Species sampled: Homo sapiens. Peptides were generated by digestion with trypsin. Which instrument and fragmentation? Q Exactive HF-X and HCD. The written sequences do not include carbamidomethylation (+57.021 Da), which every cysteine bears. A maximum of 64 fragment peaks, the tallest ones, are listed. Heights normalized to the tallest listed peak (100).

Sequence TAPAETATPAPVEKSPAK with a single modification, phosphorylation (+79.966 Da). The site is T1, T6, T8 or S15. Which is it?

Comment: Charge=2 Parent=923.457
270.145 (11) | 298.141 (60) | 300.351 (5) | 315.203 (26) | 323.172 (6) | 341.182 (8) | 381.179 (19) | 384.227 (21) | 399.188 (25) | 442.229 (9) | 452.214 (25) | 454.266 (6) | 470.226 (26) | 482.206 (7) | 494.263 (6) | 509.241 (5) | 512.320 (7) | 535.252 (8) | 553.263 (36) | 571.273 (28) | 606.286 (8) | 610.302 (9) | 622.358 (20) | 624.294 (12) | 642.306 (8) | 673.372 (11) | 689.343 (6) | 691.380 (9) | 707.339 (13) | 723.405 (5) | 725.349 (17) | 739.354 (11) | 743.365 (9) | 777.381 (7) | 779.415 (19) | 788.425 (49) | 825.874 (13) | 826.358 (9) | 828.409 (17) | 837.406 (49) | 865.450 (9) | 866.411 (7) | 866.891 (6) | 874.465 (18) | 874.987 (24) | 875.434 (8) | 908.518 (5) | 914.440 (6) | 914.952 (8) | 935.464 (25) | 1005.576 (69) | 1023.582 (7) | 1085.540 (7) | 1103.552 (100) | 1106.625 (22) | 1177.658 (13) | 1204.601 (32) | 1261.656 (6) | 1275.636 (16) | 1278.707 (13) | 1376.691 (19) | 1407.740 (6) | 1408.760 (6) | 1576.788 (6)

Ion(s) y5 at 610.302, y8 at 935.464 and y10 at 1103.552: match for S15, no match for T8. There is a fit between b6 at 571.273, y10 at 1103.552 and y11 at 1204.601 and S15, and none between b6 at 571.273, y10 at 1103.552 and y11 at 1204.601 and T6. Ion evidence (y16++ at 837.406, y10 at 1103.552 and y11 at 1204.601) fits S15, not T1. The peptide is TAPAETATPAPVEKS[Phospho]PAK; the site is S15.

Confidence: secure
Peak identities:
  270.145 b3
  298.141 PAE internal
  315.203 y3
  323.172 b4-H2O
  341.182 b4
  384.227 y4-H3PO4
  399.188 PAET internal
  442.229 a5
  452.214 b5-H2O
  454.266 PVEK internal
  470.226 b5
  482.206 y4
  494.263 PAPVE internal
  512.320 y5-H3PO4
  553.263 b6-H2O
  571.273 b6
  610.302 y5
  622.358 PAPVEK internal
  624.294 b7-H2O
  642.306 b7
  725.349 b8-H2O
  743.365 b8
  788.425 y16-H3PO4++
  828.409 y16-H2O++
  837.406 y16++
  874.465 prec-H3PO4++
  908.518 y9-H3PO4
  914.952 prec-NH3++
  935.464 y8
  1005.576 y10-H3PO4
  1085.540 y10-H2O
  1103.552 y10
  1106.625 y11-H3PO4
  1177.658 y12-H3PO4
  1204.601 y11
  1275.636 y12
  1278.707 y13-H3PO4
  1376.691 y13
  1407.740 y14-H3PO4